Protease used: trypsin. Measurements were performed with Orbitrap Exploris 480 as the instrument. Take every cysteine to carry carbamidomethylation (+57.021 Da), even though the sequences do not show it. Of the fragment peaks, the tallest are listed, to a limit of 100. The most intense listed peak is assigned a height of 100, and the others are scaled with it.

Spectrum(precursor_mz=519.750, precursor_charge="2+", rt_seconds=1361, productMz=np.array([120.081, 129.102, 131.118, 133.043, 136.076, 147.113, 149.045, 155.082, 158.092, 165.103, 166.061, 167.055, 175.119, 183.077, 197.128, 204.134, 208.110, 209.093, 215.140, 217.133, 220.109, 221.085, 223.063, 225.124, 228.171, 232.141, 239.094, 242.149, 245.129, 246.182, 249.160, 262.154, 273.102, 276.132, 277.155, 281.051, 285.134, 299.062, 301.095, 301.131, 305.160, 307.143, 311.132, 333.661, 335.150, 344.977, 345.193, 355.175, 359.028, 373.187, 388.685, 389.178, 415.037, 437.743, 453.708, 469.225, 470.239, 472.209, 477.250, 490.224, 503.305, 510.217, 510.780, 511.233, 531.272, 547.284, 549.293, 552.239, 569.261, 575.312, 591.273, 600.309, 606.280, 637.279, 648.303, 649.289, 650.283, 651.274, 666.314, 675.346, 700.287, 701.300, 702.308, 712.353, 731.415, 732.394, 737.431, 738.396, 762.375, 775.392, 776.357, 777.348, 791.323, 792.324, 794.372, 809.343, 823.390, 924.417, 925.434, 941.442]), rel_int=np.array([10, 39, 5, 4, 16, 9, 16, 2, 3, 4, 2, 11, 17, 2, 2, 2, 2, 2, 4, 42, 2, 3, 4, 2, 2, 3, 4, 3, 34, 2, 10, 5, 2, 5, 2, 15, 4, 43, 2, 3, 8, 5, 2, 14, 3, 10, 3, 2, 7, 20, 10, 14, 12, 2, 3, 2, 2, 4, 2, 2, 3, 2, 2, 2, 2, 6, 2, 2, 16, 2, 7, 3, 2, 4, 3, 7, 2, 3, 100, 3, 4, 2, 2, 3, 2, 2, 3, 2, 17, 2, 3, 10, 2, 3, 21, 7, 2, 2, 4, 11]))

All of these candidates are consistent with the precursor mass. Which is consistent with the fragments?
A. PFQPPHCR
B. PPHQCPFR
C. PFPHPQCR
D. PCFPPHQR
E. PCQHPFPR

A = PFQPPHCR. How many b and y ions match? 12 for A, 2 for B, 5 for C, 2 for D and 2 for E.

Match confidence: almost certain, 99%
Annotated peaks: 120.081 immonium F; 133.043 immonium C(cam); 158.092 y1-NH3; 175.119 y1; 217.133 a2; 245.129 b2; 276.132 internal FQ; 285.134 y4 2+; 333.661 y5 2+; 335.150 y2; 345.193 a3; 355.175 b3-H2O; 373.187 b3; 389.178 y6-NH3 2+; 470.239 b4; 472.209 y3; 511.233 prec-NH3 2+; 552.239 y4-NH3; 569.261 y4; 649.289 y5-NH3; 666.314 y5; 777.348 y6-NH3; 794.372 y6; 924.417 y7-NH3; 941.442 y7